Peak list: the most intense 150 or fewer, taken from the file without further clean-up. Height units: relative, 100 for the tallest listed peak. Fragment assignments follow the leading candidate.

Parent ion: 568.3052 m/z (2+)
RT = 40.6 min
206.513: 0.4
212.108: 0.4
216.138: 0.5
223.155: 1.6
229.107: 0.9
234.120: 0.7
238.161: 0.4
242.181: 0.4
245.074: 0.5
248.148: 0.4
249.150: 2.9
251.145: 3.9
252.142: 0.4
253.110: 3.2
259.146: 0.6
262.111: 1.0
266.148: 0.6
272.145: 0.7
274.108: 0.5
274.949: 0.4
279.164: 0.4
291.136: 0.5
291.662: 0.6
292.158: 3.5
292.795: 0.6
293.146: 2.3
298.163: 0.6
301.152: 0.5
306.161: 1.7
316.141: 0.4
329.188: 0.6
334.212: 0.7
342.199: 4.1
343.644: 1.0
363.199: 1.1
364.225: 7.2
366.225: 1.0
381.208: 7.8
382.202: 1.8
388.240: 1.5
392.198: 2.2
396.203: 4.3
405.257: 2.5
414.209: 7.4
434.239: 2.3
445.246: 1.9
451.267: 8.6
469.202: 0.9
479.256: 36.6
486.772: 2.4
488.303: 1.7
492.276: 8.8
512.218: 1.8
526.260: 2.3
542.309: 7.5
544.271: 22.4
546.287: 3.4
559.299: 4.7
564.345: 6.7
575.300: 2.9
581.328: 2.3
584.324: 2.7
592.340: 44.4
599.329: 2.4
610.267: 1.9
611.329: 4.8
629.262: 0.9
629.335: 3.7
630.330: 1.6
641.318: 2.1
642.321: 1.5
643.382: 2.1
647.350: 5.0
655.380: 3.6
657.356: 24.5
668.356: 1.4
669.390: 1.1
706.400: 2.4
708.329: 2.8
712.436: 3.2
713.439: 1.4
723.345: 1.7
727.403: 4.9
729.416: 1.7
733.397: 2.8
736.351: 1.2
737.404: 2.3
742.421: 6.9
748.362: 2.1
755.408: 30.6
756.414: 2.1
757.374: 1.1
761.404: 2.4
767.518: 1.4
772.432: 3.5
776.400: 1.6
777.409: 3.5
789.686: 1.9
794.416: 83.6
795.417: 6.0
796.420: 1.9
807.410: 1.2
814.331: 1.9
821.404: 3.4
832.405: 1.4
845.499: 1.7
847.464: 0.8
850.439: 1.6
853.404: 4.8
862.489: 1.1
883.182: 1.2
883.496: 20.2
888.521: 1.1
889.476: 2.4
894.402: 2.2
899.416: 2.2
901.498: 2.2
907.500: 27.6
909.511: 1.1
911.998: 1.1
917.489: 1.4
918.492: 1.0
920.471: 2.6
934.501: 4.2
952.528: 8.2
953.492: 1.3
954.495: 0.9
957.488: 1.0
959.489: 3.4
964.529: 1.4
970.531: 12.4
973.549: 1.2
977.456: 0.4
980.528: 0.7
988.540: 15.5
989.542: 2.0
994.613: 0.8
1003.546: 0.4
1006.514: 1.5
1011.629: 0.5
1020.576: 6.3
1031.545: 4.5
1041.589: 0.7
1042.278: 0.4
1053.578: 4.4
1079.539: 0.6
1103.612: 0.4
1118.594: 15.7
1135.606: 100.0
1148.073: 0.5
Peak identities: 381.208 is y3 +KSF, 544.271 is y4 +Y, 657.356 is y5 +I, 794.416 is y6 +H, 907.500 is y7 +I, 1020.576 is y8 +L, 342.199 is b3 +DLI, 479.256 is b4 +H, 592.340 is b5 +I, 755.408 is b6 +Y, 883.496 is b7 +K, 970.531 is b8 +S, 363.199 is y3-H2O, 526.260 is y4-H2O, 776.400 is y6-H2O, 889.476 is y7-H2O, 445.246 is y7-H2O²⁺, 1003.546 is y8-NH3, 737.404 is b6-H2O, 952.528 is b8-H2O, 953.492 is b8-NH3, 451.267 is a4, 564.345 is a5, 727.403 is a6, 559.299 is parent-H2O²⁺, 1135.606 is parent, 223.155 is int. IH-CO, 251.145 is int. IH, 292.158 is int. YK, 364.225 is int. LIH, 414.209 is int. HIY, 492.276 is int. IYKS, 542.309 is int. HIYK, 756.414 is b6+i, 795.417 is y6+i, 796.420 is y6+2i, 954.495 is b8-NH3+i
Hits:
  DLIHIYKSF (confident)
PTMs: none
Molecular formula: C55H82N12O14
Precursor mass error: -10.1 ppm
Matched intensity: 70%
Bonds covered: 8 of 8
Protein: Nuclear body protein SP140-like protein (SP140L, Q9H930)
Position in protein: 136-144
Taxon: Homo sapiens
Measured neutral mass: 1134.596 Da

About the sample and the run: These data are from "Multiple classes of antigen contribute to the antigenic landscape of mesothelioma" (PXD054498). Sample: Homo sapiens. The study maps the HLA class I immunopeptidome of mesothelioma to find candidate vaccine antigens such as cancer-testis antigens, endogenous retrovirus peptides and modified peptides. This deposit holds four pleural effusion cell samples, one per patient with epithelioid mesothelioma, each analysed once; there is no control group. Conditions of this sample: material: pleural effusion cells; clinical group: epithelioid malignant pleural mesothelioma; extract: HLA class I peptides (W6/32 immunoprecipitation). Measurement was carried out with no protease digestion. What were the spectra measured on? Bruker Daltonics timsTOF series.